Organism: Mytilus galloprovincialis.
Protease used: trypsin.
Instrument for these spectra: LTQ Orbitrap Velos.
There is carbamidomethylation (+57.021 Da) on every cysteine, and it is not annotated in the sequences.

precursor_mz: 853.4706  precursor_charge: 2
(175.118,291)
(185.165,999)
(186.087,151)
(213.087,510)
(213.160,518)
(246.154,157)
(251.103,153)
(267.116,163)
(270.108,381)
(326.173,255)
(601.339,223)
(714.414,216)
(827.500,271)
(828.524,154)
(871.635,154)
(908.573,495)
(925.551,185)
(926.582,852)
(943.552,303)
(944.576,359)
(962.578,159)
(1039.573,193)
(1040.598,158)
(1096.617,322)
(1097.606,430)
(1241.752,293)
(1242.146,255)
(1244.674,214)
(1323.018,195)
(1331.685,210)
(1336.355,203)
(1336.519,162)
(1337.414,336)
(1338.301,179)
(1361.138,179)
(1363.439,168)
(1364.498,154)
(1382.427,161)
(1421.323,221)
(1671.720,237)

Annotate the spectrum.
175.12 is y1 | 246.15 is y2 | 601.34 is y5 | 714.41 is y6 | 827.50 is y7 | 1039.57 is y9 | 1096.62 is y10 | 213.16 is b2 | 185.17 is a2 | 270.11 is internal-GPD

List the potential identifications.
VIYSFGPDIILNQAR, probability 0.99

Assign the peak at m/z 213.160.
m/z 213.160 is assigned as b2, that is, the first 2 residues (VI), charge 1+.